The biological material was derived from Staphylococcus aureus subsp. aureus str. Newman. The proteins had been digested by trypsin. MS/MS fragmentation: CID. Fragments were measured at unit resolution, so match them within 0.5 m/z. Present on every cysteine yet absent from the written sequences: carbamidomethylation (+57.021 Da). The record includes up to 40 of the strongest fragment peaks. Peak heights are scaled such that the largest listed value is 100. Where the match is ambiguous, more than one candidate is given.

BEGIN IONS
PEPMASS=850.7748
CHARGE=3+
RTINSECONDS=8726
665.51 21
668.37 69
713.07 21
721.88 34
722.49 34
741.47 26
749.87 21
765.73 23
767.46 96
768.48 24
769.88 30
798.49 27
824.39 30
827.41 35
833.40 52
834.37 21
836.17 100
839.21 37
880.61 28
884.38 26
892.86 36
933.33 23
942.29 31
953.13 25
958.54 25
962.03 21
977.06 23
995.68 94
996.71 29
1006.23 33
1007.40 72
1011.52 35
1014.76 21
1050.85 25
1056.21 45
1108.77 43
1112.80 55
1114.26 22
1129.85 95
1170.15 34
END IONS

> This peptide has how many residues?
Number of residues: 21.

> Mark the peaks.
665.51	b10(2+)
668.37	y6
713.07	b11-H2O(2+)
721.88	b11(2+)
767.46	y7
768.48	y7+i
836.17	b13(2+)
880.61	y8
892.86	b14(2+)
942.29	b15(2+)
958.54	y16(2+)
995.68	y9
996.71	y9+i
1056.21	b17(2+)
1108.77	y10
1112.80	b18(2+)
1129.85	y19(2+)
1170.15	b19(2+)

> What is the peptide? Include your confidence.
{"YETQLDEWK[+8.0142]QLLDIVNNLDGK[+8.0142]": 0.99}